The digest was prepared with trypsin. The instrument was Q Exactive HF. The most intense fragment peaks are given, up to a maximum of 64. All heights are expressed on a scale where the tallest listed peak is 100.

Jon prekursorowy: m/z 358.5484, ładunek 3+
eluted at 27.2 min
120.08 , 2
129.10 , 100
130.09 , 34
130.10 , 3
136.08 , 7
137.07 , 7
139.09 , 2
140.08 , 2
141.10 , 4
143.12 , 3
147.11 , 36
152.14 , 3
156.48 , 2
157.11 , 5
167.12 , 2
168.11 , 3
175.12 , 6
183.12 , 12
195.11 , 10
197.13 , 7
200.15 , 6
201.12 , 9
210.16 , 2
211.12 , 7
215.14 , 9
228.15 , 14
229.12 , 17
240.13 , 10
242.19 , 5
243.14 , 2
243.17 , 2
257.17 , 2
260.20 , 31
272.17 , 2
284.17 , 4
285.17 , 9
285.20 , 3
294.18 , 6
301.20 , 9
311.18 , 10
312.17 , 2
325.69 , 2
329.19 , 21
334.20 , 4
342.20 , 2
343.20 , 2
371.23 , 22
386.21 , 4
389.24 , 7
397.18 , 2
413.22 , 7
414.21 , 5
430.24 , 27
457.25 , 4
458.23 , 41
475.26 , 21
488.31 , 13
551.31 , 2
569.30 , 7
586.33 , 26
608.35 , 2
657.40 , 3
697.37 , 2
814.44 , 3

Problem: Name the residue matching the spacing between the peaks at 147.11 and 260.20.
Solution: The observed gap, 113.09, agrees with the residue mass of leucine or isoleucine (L/I), 113.08.

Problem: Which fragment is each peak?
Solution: 147.11 [y1]; 260.20 [y2]; 389.24 [y3]; 488.31 [y4]; 228.15 [b2]; 329.19 [b3]; 458.23 [b4]; 586.33 [b5]; 343.20 [b6²⁺]; 814.44 [b7]; 129.10 [y1-H2O]; 130.09 [y1-NH3]; 242.19 [y2-H2O]; 243.17 [y2-NH3]; 371.23 [y3-H2O]; 211.12 [b2-NH3]; 311.18 [b3-H2O]; 312.17 [b3-NH3]; 569.30 [b5-NH3]; 334.20 [b6-H2O²⁺]; 200.15 [a2]; 301.20 [a3]; 430.24 [a4]; 201.12 [internal VE-CO]; 229.12 [internal VE]; 342.20 [internal VEL]

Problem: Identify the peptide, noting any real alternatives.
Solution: RATEKVELK
Confidence: firm, 99%

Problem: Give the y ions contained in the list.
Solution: y1, y2, y3 and y4.

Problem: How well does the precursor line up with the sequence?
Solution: The expected m/z is 358.5486, making the error -0.6 ppm.

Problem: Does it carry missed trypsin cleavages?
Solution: 2 skipped, after R1 and K5.